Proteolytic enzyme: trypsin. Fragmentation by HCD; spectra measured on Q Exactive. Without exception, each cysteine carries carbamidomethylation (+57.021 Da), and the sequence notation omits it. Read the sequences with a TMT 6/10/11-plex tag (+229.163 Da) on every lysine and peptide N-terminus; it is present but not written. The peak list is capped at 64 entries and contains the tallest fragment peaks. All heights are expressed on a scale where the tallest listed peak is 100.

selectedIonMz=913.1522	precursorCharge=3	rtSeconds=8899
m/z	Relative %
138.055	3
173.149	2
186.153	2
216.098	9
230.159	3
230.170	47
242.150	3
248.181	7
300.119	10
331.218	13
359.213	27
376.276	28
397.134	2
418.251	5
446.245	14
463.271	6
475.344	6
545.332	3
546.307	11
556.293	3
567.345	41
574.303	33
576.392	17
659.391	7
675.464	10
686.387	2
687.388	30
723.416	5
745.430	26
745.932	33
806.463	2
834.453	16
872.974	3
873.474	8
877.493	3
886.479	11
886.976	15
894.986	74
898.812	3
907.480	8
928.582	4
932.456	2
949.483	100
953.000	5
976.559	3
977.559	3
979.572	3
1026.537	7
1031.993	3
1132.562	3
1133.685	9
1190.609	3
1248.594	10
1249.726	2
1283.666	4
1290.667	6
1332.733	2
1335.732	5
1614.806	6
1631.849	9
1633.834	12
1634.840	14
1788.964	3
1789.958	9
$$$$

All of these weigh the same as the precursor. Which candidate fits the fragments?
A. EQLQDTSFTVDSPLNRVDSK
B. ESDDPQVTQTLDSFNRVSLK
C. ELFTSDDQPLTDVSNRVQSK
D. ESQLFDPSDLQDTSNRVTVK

Selected: D, ESQLFDPSDLQDTSNRVTVK. Matched b and y fragment ions: 2 for A, 6 for B, 2 for C and 17 for D.

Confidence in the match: firm, 99%
Ions assigned: internal SQ = 216.098; tag ion = 230.170; internal QL = 242.150; internal DPS = 300.119; a1 = 331.218; b1 = 359.213; y1 = 376.276; a2 = 418.251; b2 = 446.245; y2 = 475.344; a3 = 546.307; b3-H2O = 556.293; y8 2+ = 567.345; b3 = 574.303; y3 = 576.392; a4 = 659.391; y4 = 675.464; b4 = 687.388; y11 2+ = 745.430; y11 2+ isotope = 745.932; a5 = 806.463; b5 = 834.453; y14-NH3 2+ = 886.479; y14-NH3 2+ isotope = 886.976; y14 2+ = 894.986; prec-NH3 3+ = 907.480; y6-NH3 = 928.582; b6-NH3 = 932.456; b6 = 949.483; b16 2+ = 1031.993; y8 = 1133.685; b9 = 1248.594; y14 = 1788.964